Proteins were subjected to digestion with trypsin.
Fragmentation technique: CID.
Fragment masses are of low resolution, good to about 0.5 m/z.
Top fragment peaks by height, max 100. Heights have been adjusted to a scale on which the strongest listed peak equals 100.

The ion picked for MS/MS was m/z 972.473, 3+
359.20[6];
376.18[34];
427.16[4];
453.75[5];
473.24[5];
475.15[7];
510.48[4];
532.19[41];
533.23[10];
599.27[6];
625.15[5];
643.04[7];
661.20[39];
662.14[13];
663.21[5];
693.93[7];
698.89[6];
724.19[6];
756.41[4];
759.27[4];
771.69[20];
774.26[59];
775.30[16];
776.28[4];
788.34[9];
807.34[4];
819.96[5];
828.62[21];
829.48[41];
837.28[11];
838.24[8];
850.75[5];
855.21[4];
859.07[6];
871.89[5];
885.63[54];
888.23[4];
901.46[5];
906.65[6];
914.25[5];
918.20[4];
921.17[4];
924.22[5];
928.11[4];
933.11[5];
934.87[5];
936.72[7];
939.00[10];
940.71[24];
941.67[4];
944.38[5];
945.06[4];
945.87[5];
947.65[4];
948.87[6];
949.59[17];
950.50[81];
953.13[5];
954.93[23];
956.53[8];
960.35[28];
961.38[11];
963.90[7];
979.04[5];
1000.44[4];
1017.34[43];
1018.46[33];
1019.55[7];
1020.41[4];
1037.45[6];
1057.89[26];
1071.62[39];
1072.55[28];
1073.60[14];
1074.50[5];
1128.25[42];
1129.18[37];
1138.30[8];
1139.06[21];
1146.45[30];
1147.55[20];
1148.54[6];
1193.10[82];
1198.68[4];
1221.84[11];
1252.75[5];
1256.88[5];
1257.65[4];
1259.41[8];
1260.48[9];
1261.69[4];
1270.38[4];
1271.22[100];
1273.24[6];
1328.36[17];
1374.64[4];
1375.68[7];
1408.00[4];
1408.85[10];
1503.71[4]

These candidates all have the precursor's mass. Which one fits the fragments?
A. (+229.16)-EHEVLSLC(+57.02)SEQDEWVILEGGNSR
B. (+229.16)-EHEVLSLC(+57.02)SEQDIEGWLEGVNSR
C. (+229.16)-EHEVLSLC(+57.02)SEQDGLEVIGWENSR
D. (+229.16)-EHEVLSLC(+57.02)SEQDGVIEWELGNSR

Option B, (+229.16)-EHEVLSLC(+57.02)SEQDIEGWLEGVNSR. Matched b and y ions stand at 17 for A, 25 for B, 17 for C and 17 for D.

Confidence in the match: 99%
Annotated peaks: 359.20 b1, 376.18 y3, 475.15 y4, 532.19 y5, 533.23 y5 13C, 625.15 b3, 661.20 y6, 662.14 y6 13C, 724.19 b4, 771.69 b11^2, 774.26 y7, 775.30 y7 13C, 828.62 b12^2, 837.28 b5, 885.63 b13^2, 960.35 y8, 961.38 y8 13C, 1017.34 y9, 1018.46 y9 13C, 1037.45 b7, 1071.62 b16^2, 1128.25 b17^2, 1146.45 y10, 1147.55 y10 13C, 1374.64 y12